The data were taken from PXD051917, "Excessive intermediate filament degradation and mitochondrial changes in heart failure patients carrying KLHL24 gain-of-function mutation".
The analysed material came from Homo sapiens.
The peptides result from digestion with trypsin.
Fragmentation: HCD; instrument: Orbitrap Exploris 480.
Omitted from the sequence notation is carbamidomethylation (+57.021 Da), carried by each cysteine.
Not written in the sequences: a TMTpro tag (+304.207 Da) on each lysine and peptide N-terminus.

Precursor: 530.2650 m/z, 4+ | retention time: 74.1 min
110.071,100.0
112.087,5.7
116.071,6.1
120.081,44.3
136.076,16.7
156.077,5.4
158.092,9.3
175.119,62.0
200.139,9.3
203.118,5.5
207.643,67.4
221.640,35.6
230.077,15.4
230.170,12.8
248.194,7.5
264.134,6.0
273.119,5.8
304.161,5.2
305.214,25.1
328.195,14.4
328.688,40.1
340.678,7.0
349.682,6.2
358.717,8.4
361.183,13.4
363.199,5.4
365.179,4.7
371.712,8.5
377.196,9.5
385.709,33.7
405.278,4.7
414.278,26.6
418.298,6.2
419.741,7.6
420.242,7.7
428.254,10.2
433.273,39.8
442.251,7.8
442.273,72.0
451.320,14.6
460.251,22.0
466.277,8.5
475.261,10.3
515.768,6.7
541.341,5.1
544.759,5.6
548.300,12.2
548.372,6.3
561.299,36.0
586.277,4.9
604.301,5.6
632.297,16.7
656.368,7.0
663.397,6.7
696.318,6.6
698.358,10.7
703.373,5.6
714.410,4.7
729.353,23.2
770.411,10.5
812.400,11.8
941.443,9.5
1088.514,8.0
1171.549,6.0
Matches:
  HVDNIM[Oxidation]FENHTVADR (confidence 0.99)
Mods: oxidation on M6
Elemental formula: C84[13C]7H141N25[15N]2O29S
Share of listed intensity explained: 63%
Bond coverage: 13 of 14
Organism: Homo sapiens
Observed mass: 2117.031 Da
Fragment ions:
H immonium	110.071
R-NH3 immonium	112.087
F immonium	120.081
y1-NH3	158.092
y1	175.119
b1(2+)	221.640
int(DN)	230.077
y2-NH3	273.119
whole tag	305.214
b3(2+)	328.688
y6-H2O(2+)	340.678
y6(2+)	349.682
y3	361.183
b4-NH3(2+)	377.196
b4(2+)	385.709
a1	414.278
b5(2+)	442.251
b1	442.273
y4	460.251
b6(2+)	515.768
b2	541.341
y9(2+)	544.759
y5	561.299
b3	656.368
y6	698.358
b4	770.411
y7	812.400
y8	941.443
y9	1088.514
y10-CH4SO	1171.549